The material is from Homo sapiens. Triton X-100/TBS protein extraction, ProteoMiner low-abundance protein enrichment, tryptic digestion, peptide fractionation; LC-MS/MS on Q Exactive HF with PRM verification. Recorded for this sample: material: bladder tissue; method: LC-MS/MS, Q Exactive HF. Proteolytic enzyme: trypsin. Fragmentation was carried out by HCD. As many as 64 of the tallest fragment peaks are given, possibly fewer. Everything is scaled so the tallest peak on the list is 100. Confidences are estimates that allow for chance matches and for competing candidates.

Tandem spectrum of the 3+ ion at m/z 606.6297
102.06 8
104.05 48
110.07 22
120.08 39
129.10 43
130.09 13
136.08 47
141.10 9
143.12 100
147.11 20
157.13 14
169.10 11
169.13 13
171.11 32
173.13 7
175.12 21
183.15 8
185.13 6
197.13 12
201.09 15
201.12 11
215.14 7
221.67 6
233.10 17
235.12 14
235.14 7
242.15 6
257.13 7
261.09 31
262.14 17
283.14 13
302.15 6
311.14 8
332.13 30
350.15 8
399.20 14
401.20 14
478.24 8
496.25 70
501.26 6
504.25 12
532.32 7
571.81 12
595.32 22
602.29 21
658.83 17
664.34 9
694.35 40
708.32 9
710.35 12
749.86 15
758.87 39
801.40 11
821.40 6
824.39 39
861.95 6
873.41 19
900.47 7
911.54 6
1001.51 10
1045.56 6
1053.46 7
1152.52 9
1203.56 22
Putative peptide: GLMEAISDKYDVPHDK
Confidence: 99%
Next best: none
Elemental formula: C79H124N20O27S
Theoretical neutral mass: 1816.8665 Da
Error: +0.4 ppm
Explained intensity: 78%
Cleavages seen: 13 of 15
Source protein: Grainyhead-like protein 1 homolog (GRHL1, Q9NZI5)
Order not fixed by the main ion series: G1-L2, S7-D8
Annotated peaks:
102.06	imm E
104.05	imm M
110.07	imm H
129.10	y1-18
130.09	y1-17
136.08	imm Y
143.12	a2
147.11	y1
157.13	int AI-28
169.13	int VP-28
171.11	b2
173.13	int IS-28
185.13	int AI
197.13	int VP
201.09	int EA
201.12	int IS
233.10	int ME-28
235.12	int PH
261.09	int ME
262.14	y2
302.15	b3
332.13	int MEA
350.15	int PHD
399.20	y3
401.20	int EAIS
478.24	y4-18
496.25	y4
501.26	y8^2
595.32	y5
602.29	y10^2
658.83	y11^2
694.35	y12^2
710.35	y6
749.86	y13-18^2
758.87	y13^2
824.39	y14^2
873.41	y7
1001.51	y8
1203.56	y10